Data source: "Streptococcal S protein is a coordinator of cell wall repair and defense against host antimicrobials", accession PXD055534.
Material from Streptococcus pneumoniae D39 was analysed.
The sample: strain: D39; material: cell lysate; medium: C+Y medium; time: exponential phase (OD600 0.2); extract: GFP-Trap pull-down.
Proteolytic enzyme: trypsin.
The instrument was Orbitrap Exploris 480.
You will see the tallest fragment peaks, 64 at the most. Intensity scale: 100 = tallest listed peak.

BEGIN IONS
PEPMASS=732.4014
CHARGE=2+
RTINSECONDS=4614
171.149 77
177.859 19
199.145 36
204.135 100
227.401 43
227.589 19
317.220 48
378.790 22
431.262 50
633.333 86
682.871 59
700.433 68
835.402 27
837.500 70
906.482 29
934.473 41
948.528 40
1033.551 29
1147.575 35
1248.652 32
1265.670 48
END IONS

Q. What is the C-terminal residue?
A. K, lysine.

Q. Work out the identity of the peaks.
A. 171.149 [a(2)], 199.145 [b(2)], 204.135 [y(2)], 317.220 [y(3)], 431.262 [y(4)], 633.333 [y(12)^2+], 682.871 [y(13)^2+], 700.433 [y(7)], 837.500 [y(8)], 906.482 [a(9)], 934.473 [b(9)], 948.528 [y(9)-NH3], 1033.551 [b(10)], 1147.575 [b(11)], 1248.652 [y(12)-NH3], 1265.670 [y(12)]

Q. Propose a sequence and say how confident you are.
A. VVGNEQHGLVNLGK [0.99]

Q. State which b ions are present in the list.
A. b2, b9, b10 and b11.

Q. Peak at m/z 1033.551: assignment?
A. m/z 1033.551 is labelled b(10), which refers to the first 10 residues (VVGNEQHGLV), charge 1+.

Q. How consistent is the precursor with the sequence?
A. The calculated m/z comes out at 732.4019, for an error of -0.7 ppm.